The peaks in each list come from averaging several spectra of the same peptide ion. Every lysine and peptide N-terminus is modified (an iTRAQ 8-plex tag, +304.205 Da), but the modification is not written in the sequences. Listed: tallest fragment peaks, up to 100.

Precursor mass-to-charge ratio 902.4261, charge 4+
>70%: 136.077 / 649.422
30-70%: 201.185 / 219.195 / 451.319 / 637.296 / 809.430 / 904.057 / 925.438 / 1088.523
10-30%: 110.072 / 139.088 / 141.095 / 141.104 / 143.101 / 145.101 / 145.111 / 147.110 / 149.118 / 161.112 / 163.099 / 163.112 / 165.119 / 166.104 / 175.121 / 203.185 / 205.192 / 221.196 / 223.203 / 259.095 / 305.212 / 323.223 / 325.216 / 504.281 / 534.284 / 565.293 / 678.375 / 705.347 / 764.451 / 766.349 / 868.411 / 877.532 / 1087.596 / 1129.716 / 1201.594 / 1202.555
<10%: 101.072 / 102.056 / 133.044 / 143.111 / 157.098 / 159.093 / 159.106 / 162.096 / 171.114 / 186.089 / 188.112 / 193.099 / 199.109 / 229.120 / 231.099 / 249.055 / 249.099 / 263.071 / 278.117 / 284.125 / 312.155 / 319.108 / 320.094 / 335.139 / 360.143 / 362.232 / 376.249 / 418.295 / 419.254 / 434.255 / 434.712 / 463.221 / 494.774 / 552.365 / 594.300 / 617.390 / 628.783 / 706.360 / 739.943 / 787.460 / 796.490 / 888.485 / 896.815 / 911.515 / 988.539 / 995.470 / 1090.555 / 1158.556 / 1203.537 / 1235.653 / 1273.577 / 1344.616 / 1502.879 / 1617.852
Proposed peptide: GGDGNYGYNAATEEYGNM[+15.9949]IDM[+15.9949]GILDPTK
Confidence: confident
Chemical formula: C140[13C]14H236N38[15N]2O55S2
Calculated monoisotopic mass: 3605.6752 Da
Intensity explained: 33%
Protein: Chaperonin GroEL (groEL, P0A6F5)
Species: Escherichia coli
Identified fragments:
- 102.056: E immonium
- 136.077: Y immonium
- 305.212: intact tag
- 319.108: int. GNM[+15.9949]
- 320.094: int. DM[+15.9949]G
- 325.216: y3++
- 335.139: int. GNY
- 360.143: int. TEE
- 362.232: b1
- 419.254: b2
- 451.319: y1
- 534.284: b3
- 552.365: y2
- 649.422: y3
- 705.347: b5
- 706.360: b5 isotope
- 764.451: y4
- 868.411: b6
- 877.532: y5
- 925.438: b7
- 1158.556: y18-H2O++
- 1202.555: b9
- 1273.577: b10
- 1344.616: b11

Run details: Organism: Escherichia coli. Note that fragmentation was by HCD.